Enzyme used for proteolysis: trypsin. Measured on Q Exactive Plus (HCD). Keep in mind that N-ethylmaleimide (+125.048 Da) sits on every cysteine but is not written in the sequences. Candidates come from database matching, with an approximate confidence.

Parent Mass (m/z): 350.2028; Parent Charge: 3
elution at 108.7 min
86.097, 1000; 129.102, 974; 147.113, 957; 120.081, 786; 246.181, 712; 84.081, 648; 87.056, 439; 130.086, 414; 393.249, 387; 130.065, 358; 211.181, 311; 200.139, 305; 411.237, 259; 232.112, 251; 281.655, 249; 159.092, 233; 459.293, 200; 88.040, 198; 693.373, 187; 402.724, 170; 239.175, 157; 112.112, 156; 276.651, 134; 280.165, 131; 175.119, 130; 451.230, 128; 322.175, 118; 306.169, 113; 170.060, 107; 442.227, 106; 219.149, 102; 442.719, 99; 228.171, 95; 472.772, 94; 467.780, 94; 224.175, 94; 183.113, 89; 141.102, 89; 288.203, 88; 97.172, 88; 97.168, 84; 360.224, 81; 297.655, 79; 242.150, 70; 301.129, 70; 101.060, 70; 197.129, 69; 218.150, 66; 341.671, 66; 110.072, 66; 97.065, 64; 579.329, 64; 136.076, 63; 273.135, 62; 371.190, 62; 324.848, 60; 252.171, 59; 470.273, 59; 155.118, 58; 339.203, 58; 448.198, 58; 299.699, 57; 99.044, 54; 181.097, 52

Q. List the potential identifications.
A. NLKNWFVK
Estimated confidence: confident, 99%
Other contenders: none in contention

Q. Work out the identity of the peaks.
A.
Imm-K-NH3: 84.08
Imm-L/I: 86.10
a1+: 87.06
Imm-F: 120.08
y1-H2O+: 129.10
y1-NH3+: 130.09
y1+: 147.11
Imm-W: 159.09
y3++: 197.13
a2+: 200.14
y2-H2O+: 228.17
y2+: 246.18
int NW-CO: 273.14
y4-NH3++: 281.66
int NW: 301.13
b3-NH3+: 339.20
y3+: 393.25
y6-NH3++: 402.72
y6++: 411.24
int NWF: 448.20
y7++: 467.78
b4+: 470.27
y4+: 579.33
y5+: 693.37

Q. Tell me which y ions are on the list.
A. y1, y2, y3, y4, y5, y6 and y7.

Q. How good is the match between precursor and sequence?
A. Theoretical m/z 350.2028; mass error 0.0 ppm.